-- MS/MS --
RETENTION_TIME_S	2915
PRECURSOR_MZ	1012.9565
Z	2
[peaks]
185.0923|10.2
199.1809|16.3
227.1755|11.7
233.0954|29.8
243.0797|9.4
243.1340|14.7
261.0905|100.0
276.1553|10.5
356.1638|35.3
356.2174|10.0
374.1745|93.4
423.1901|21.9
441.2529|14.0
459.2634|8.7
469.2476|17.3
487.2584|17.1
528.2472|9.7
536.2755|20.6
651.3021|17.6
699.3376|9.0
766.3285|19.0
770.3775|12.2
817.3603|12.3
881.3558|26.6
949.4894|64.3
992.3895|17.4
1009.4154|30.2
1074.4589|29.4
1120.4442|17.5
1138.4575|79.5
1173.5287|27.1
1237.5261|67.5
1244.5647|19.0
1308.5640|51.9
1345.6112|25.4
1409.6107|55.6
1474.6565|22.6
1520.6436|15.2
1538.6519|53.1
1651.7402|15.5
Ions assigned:
| m/z | ion |
|---|---|
| 276.1553 | y2 +EK |
| 423.1901 | y3 +M(ox) |
| 536.2755 | y4 +L |
| 651.3021 | y5 +D |
| 766.3285 | y6 +D |
| 881.3558 | y7 +D |
| 1009.4154 | y8 +Q |
| 1138.4575 | y9 +E |
| 1237.5261 | y10 +V |
| 1308.5640 | y11 +A |
| 1409.6107 | y12 +T |
| 1538.6519 | y13 +E |
| 1651.7402 | y14 +I |
| 261.0905 | b2 +EM |
| 374.1745 | b3 +L |
| 487.2584 | b4 +I |
| 992.3895 | y8-NH3 |
| 1074.4589 | y9-CH4SO |
| 1120.4442 | y9-H2O |
| 1173.5287 | y10-CH4SO |
| 1244.5647 | y11-CH4SO |
| 1345.6112 | y12-CH4SO |
| 1474.6565 | y13-CH4SO |
| 1520.6436 | y13-H2O |
| 817.3603 | y14-H2O++ |
| 243.0797 | b2-H2O |
| 356.1638 | b3-H2O |
| 469.2476 | b4-H2O |
| 699.3376 | b6-H2O |
| 770.3775 | b7-H2O |
| 233.0954 | a2 |
| 459.2634 | a4 |
| 199.1809 | internal LI-CO |
| 227.1755 | internal LI |
| 243.1340 | internal IE |
| 356.2174 | internal LIE |
Top candidate: EMLIETAVEQDDDLM(ox)EK
Confidence: high, 99%
Theoretical neutral mass: 2023.8966 Da; Precursor error: +0.9 ppm; Bonds covered: 14 of 16; From protein: Elongation factor G 1 (fusA, P28371); Location: 211-227; Taxon: Synechocystis sp.; Observed mass: 2023.898 Da; Residues whose order the peaks leave open: E1-M2, E16-K17

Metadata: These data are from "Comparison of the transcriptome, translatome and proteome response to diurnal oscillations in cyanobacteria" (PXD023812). The sample comes from Synechocystis sp. PCC 6803 substr. GT-I. Conditions of this sample: strain: PCC 6803 substrain GT-I; material: cells; medium: BG-11; setting: turbidostat photobioreactor, artificial day-night light regime, 7% CO2. Proteolysis: trypsin. MS/MS on Q Exactive HF, fragmentation by HCD.